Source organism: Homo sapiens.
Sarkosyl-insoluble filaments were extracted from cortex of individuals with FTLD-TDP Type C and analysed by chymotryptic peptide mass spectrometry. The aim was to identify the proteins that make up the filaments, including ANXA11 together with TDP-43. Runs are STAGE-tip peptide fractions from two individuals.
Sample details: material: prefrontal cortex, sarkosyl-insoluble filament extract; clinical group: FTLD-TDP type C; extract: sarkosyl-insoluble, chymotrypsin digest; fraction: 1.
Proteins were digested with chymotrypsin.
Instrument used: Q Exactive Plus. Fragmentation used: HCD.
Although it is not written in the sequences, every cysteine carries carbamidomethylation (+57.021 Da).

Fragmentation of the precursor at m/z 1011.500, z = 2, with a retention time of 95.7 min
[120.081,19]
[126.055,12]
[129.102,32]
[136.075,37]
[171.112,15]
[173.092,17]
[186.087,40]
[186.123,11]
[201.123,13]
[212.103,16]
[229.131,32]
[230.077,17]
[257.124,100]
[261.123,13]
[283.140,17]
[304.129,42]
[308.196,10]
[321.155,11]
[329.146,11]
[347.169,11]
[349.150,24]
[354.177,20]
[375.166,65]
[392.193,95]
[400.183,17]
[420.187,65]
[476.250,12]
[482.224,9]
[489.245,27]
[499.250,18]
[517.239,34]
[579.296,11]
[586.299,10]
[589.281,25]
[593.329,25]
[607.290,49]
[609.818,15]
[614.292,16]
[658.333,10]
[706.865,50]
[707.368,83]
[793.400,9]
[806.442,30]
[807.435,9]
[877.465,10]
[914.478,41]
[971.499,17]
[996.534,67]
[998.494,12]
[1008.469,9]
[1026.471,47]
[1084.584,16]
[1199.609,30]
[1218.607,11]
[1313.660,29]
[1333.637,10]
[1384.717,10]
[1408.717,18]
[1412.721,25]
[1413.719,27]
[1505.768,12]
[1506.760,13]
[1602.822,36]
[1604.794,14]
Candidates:
* PPPPSMPPIGLDNVATYAGQ 80%
* GGAAYPPPPSMPPIGLDNVAT 5%
Different peptides fit this precursor.
Fragment ions for the leading candidate:
m/z 136.075: imm(Y)
m/z 186.087: y2-H2O
m/z 257.124: y3-H2O
m/z 420.187: y4-H2O
m/z 476.250: b5
m/z 579.296: a6
m/z 589.281: b6-H2O
m/z 607.290: b6
m/z 914.478: b9
m/z 971.499: b10
m/z 1084.584: b11
m/z 1199.609: b12
m/z 1313.660: b13
m/z 1412.721: b14
m/z 1413.719: b14 isotope